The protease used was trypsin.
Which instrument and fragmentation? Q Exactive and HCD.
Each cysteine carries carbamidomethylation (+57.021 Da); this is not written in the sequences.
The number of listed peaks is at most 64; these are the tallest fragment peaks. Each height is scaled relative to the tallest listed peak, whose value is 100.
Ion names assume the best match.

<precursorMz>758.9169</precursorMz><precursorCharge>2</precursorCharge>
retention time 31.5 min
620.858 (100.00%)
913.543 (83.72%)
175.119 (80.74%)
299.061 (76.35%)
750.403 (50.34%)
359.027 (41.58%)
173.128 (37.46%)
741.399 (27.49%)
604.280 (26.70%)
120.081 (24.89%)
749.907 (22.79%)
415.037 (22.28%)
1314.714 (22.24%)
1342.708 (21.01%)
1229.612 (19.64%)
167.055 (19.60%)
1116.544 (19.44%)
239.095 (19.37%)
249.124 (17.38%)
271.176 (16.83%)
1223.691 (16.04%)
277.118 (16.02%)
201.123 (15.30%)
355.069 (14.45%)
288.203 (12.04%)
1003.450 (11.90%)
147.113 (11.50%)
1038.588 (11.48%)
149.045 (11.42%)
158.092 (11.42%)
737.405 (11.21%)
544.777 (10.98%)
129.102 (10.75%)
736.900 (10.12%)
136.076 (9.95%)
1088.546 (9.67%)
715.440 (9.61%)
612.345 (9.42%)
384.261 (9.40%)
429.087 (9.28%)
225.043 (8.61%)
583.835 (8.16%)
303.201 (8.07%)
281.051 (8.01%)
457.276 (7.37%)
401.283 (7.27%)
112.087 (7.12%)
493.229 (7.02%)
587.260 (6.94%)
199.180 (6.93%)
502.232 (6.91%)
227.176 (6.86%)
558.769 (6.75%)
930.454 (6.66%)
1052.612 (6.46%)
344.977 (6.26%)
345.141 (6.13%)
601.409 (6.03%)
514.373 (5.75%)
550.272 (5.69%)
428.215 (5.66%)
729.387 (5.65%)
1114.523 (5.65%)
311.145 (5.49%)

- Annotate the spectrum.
  * 175.119 = y1 +R
* 288.203 = y2 +L
* 401.283 = y3 +L
* 514.373 = y4 +I
* 601.409 = y5 +S
* 715.440 = y6 +N
* 913.543 = y8 +PT
* 457.276 = y8++
* 620.858 = y11++ +GNR
* 277.118 = b2 +FE
* 604.280 = b5 +GNR
* 1003.450 = b9
* 502.232 = b9++
* 1116.544 = b10 +I
* 558.769 = b10++
* 1229.612 = b11 +L
* 1342.708 = b12 +L
* 158.092 = y1-NH3
* 271.176 = y2-NH3
* 384.261 = y3-NH3
* 1052.612 = y9-NH3
* 583.835 = y10-NH3++
* 1223.691 = y11-NH3
* 612.345 = y11-NH3++
* 587.260 = b5-NH3
* 493.229 = b9-H2O++
* 550.272 = b10-NH3++
* 249.124 = a2
* 1088.546 = a10
* 1314.714 = a12
* 749.907 = p-H2O++
* 750.403 = p-NH3++
* 173.128 = SI-CO internal
* 199.180 = IL-CO internal
* 201.123 = SI internal
* 227.176 = IL internal
* 112.087 = imm(R-NH3)
* 120.081 = imm(F)

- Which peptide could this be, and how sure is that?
  FEGNRPTNSILLR
Assignment confidence: 99%